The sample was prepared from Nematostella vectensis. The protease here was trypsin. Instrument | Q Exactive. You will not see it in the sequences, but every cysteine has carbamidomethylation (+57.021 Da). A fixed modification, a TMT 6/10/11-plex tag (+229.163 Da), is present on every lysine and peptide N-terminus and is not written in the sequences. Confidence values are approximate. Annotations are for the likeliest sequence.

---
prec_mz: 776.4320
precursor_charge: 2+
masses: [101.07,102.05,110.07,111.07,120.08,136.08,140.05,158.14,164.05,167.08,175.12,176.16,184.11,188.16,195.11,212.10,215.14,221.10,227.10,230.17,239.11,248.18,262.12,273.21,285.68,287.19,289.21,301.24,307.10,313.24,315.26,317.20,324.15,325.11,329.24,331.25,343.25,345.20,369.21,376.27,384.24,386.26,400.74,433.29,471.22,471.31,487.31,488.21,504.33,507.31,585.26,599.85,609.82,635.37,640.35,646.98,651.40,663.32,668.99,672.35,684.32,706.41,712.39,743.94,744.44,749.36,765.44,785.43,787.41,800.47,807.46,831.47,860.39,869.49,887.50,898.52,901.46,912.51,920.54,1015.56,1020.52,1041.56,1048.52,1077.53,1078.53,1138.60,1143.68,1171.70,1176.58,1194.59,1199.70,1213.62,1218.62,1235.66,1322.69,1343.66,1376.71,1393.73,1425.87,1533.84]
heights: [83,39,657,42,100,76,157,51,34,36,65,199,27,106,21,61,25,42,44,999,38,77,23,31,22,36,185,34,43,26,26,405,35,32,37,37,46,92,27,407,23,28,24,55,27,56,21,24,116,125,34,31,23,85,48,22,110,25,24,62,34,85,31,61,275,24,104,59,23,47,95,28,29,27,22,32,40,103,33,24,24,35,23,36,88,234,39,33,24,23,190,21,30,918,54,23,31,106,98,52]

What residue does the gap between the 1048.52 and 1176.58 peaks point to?
Observed difference: 128.06. Matching residue: glutamine (Q). Residue mass: 128.06.

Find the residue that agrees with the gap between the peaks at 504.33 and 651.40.
The step is 147.07; phenylalanine (F) has residue mass 147.07 and matches it.

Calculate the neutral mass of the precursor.
M = (m/z − 1.00728) × 2 = 1550.849 Da.

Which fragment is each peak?
230.17	intact tag
1235.66	y8
376.27	y1
317.20	b1
1138.60	y7
289.21	a1
504.33	y2
651.40	y3
765.44	y4
912.51	y5
120.08	immonium F
101.07	immonium Q
640.35	b4
901.46	b6
102.05	immonium E
1041.56	y6
324.15	int. PPE
585.26	int. PPEFN
1218.62	y8-NH3
386.26	a2
471.22	int. PPEF
1176.58	b8
488.21	int. PEFN
787.41	b5
609.82	y8-NH3^2+
1048.52	b7
487.31	y2-NH3

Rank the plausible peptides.
1. SPPEFNFQK, probability 99%

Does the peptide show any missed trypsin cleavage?
Zero.

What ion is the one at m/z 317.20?
m/z 317.20 is labelled b1, which refers to the first residue (S), charge 1+.

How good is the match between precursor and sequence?
That is an error of -0.3 ppm, since the calculated m/z is 776.4322.